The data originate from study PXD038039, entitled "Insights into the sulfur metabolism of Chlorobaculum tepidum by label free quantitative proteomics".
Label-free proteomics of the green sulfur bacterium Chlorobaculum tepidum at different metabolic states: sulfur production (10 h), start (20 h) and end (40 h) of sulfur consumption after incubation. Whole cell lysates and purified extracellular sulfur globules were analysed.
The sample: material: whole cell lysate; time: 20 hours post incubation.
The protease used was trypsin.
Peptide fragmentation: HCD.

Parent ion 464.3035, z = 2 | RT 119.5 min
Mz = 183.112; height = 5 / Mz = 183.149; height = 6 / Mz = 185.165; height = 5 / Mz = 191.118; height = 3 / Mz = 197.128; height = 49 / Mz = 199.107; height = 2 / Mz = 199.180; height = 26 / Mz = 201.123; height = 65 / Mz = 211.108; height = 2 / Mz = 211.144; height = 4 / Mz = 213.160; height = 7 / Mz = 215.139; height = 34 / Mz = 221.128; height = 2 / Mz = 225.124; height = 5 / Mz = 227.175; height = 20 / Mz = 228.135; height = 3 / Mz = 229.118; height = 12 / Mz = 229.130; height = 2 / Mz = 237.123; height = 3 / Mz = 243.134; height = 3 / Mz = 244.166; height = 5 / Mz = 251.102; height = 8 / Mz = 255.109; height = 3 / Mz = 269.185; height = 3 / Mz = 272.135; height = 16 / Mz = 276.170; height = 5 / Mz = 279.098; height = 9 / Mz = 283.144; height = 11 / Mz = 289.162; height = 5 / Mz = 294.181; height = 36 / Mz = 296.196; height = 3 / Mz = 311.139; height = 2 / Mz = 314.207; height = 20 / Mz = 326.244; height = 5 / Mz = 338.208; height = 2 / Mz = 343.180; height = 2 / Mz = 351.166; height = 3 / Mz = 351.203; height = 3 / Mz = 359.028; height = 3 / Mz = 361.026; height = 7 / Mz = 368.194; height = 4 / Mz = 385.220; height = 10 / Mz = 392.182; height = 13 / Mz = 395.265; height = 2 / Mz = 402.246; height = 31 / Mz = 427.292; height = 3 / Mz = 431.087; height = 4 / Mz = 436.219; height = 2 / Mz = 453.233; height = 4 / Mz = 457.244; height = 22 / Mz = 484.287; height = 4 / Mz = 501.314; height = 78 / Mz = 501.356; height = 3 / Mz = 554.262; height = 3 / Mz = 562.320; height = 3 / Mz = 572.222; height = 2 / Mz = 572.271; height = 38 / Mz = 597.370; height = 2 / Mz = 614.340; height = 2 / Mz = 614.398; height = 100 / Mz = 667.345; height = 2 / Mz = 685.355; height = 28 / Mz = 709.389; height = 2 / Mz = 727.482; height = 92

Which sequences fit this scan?
SIILVLNR 0.99

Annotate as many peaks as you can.
614.398 → y5
727.482 → y6
501.314 → y4
201.123 → b2
402.246 → y3
199.180 → int. II-CO
227.175 → int. II
314.207 → b3
272.135 → y2-NH3
385.220 → y3-NH3
213.160 → int. LV
185.165 → int. LV-CO
289.162 → y2
183.112 → b2-H2O
326.244 → int. ILV
484.287 → y4-NH3
228.135 → int. LN
427.292 → b4
296.196 → b3-H2O
597.370 → y5-NH3